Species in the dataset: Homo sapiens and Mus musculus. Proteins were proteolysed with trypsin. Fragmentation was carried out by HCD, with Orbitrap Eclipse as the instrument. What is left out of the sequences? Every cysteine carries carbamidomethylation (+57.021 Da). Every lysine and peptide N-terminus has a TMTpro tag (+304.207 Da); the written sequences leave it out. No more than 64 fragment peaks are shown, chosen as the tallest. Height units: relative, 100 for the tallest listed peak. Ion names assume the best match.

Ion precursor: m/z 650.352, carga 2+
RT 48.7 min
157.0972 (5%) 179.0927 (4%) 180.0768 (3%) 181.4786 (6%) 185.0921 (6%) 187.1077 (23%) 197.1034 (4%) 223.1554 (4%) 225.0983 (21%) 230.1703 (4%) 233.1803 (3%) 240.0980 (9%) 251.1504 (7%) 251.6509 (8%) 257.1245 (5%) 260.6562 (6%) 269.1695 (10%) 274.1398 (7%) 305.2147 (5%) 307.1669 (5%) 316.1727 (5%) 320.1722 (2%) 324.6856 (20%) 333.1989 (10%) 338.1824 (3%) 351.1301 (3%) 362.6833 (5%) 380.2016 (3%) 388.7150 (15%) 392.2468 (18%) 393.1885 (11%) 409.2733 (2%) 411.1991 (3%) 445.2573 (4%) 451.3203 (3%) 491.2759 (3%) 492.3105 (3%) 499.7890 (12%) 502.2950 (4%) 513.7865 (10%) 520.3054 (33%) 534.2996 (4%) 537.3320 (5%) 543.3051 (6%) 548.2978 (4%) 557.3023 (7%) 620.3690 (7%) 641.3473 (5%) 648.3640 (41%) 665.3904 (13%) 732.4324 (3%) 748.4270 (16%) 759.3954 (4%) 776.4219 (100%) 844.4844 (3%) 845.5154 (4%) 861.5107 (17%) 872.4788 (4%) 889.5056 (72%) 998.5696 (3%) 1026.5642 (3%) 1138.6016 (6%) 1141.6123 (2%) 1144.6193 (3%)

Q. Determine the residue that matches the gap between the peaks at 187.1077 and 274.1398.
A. The interval measures 87.0321 and matches serine (S), residue mass 87.0320.

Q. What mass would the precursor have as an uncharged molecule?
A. Multiplying (m/z − 1.00728) by 2 gives a neutral mass of 1298.689 Da.

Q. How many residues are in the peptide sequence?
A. Residues: 9.

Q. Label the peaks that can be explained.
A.
157.0972 → internal-SP-28
185.0921 → internal-SP
187.1077 → y2
197.1034 → internal-HS-28
223.1554 → internal-LH-28
225.0983 → internal-HS
251.1504 → internal-LH
257.1245 → internal-QQ
274.1398 → y3
305.2147 → cleaved tag
320.1722 → internal-LHS-18
338.1824 → internal-LHS
392.2468 → b1
393.1885 → y4-18
411.1991 → y4
492.3105 → a2
502.2950 → b2-18
513.7865 → b6^2
520.3054 → b2
548.2978 → b7-18^2
557.3023 → b7^2
620.3690 → a3
641.3473 → parent-18^2
648.3640 → b3
748.4270 → a4
759.3954 → b4-17
776.4219 → b4
861.5107 → a5
872.4788 → b5-17
889.5056 → b5
998.5696 → a6
1026.5642 → b6

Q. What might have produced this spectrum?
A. SQQQLHSPA
Est. probability: 0.99
Alternatives: none in contention

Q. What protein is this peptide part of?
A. Protein bassoon (BSN, Q9UPA5, Homo sapiens), residues 238 to 246 (other genes whose proteins hold it: 1).

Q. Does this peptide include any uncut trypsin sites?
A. None.